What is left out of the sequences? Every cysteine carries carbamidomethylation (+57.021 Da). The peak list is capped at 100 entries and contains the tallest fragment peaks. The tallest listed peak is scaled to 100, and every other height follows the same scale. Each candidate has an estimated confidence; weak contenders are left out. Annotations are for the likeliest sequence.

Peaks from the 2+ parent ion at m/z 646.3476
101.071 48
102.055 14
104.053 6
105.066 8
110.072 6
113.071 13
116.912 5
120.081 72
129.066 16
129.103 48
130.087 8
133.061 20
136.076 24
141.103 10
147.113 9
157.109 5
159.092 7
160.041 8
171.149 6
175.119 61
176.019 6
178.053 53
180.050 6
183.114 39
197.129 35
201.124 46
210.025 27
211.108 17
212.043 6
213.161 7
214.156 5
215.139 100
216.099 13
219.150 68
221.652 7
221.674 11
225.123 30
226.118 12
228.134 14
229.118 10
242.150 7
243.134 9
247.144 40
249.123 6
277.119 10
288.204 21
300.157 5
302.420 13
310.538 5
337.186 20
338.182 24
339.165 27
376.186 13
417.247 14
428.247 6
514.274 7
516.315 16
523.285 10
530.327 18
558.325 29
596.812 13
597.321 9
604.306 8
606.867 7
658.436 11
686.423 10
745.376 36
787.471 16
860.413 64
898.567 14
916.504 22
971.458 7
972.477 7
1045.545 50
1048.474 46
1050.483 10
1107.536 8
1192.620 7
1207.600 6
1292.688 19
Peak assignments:
* 175.119 = y1 +R
* 417.247 = y3 +LE
* 530.327 = y4 +L
* 658.436 = y5 +K
* 787.471 = y6 +E
* 916.504 = y7 +E
* 1045.545 = y8 +E
* 523.285 = y8^2
* 1192.620 = y9 +F
* 596.812 = y9^2
* 247.144 = b2 +VF
* 376.186 = b3 +E
* 157.109 = y1-H2O
* 514.274 = y8-H2O^2
* 219.150 = a2
* 102.055 = immonium E
* 120.081 = immonium F
Candidates, best first:
* VFEEEKLLER [0.99]
Formula: C58H94N14O19
Monoisotopic mass: 1290.6820 Da
Error: -1.0 ppm
Share of listed intensity explained: 28%
Cleavages seen: 8 of 9
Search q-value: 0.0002
Precursor neutral mass: 1290.681 Da
Order taken from the database: L8-E9

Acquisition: The proteins underwent trypsin digestion. Mass spectrometer: Orbitrap Fusion. Charge deconvolution was applied to those fragments whose charge was readable.